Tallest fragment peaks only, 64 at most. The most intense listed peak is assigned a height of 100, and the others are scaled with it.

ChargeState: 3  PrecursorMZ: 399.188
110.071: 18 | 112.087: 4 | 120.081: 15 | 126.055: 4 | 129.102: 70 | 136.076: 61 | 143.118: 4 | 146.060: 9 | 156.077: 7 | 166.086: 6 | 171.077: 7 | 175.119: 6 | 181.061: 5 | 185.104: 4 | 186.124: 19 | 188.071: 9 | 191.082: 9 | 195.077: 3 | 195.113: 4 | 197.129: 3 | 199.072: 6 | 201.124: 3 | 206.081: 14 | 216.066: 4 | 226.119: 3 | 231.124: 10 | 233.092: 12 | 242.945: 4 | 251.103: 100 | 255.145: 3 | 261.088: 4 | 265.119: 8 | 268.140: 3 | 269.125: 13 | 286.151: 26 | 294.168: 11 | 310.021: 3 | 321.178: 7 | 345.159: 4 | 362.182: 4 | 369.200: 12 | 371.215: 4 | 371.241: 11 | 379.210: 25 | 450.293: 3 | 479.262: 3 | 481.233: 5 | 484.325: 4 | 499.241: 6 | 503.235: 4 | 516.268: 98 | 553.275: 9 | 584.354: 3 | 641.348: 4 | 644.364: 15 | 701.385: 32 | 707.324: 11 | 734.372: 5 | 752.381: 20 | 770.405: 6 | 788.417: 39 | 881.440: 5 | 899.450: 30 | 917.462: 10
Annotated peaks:
a2	251.103
y4	516.268
Y immonium	136.076
y7	788.417
y6	701.385
y8-H2O	899.450
y3	379.210
internal-GK	186.124
H immonium	110.071
F immonium	120.081
y5	644.364
internal-HR	294.168
y8	917.462
y4-NH3	499.241
y7-H2O	770.405
y1	166.086
y3-NH3	362.182
R-NH3 immonium	112.087
b2-H2O	261.088
Sequence: DYESGKHRGF 0.99
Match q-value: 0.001
Protein match: Peptidyl-prolyl cis-trans isomerase E (cyn-13, Q9U2S6)
Residues: 45-54
Cleavage: one end was not made by the enzyme
Order not shown by the fragments: D1-Y2, R8-G9

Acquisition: The sample was taken from Caenorhabditis elegans. Sample conditions: strain: syp-4::ha(ie29); gfp::cosa-1(meIs8); genotype: HA-tagged SYP-4, GFP-tagged COSA-1; material: meiotic nuclei from germline; time: young adult (48 hours after L1); medium: peptone-enriched nematode growth medium with E. coli OP50; treatment: bait: anti-HA antibody (SYP-4::HA); extract: anti-HA immunoprecipitation, in-gel digestion. Cleavage enzyme: chymotrypsin.